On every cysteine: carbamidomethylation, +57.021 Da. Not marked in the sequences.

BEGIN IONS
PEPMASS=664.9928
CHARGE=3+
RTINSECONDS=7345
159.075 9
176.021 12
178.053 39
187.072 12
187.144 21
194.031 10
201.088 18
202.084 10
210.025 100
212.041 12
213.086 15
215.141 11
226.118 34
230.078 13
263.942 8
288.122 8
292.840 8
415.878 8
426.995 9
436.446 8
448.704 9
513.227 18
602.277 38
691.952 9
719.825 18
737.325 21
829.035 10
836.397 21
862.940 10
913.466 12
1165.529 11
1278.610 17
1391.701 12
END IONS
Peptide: KDYGSWVSNQLIPQTGEA (0.90)
Modified residues: none
Backbone bonds with an ion: 5 of 17
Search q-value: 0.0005
Taxon: Arabidopsis thaliana
Measured neutral mass: 1991.957 Da
Explained peaks: 201.09 [y2-H2O], 226.12 [b2-H2O], 513.23 [internal PQTGE], 602.28 [y6], 737.33 [b6], 836.40 [b7], 1165.53 [b10], 1278.61 [b11], 1391.70 [b12]

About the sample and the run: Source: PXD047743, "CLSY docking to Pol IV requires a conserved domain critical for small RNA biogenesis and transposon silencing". The sample is from Arabidopsis thaliana. Flower tissue immunoprecipitation, methanol/ammonium acetate precipitation, reduction, alkylation, trypsin digestion; Easy-nanoLC-1000 coupled to Q-Exactive Plus, data-dependent acquisition, 160 min gradient. Sample conditions: material: flowers, immunoprecipitated. The digestion used trypsin.